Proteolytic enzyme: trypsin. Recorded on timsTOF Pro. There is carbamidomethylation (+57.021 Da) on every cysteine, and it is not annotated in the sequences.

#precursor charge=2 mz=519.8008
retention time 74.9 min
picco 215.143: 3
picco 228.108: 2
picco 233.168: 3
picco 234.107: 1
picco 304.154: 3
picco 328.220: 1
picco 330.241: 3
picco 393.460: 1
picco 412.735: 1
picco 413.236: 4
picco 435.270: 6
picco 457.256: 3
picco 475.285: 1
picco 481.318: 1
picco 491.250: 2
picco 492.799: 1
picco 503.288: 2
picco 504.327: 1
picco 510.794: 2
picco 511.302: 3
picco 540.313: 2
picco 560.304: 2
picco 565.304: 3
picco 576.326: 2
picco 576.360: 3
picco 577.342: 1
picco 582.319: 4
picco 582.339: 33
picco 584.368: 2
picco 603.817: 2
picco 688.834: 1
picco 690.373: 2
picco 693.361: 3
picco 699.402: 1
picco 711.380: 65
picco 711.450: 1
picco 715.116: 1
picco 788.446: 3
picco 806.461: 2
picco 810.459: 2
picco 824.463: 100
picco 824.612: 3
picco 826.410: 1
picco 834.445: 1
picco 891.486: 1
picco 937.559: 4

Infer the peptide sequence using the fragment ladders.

Precursor (2+) at m/z 519.8008: neutral mass 1037.587 Da.

y ions read from the C-terminal end; the starting point is water plus a proton (19.018):
y ion 435.270: +416.252 = a stretch of undetermined residues
y ion 582.339: +147.069 = F
y ion 711.380: +129.041 = E
y ion 824.463: +113.083 = L/I
y ion 937.559: +113.096 = L/I
Beyond the last y ion, up to the whole peptide (MH+): 101.04 = T

These steps get as far as TLLEF{416.252}, leaving the gaps open. Any L could be I.

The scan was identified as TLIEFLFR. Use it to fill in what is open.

416.252 = LFR (calculated 416.254)
Total: 1037.591 Da calculated, 1037.587 Da from the precursor.

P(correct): 99%
Assigned peaks: 328.220 b3+, 412.735 y6++, 435.270 y3+, 503.288 int LIEF, 510.794 p-H2O++, 565.304 y4-NH3+, 582.339 y4+, 693.361 y5-H2O+, 699.402 b6-H2O+, 711.380 y5+, 806.461 y6-H2O+, 824.463 y6+, 937.559 y7+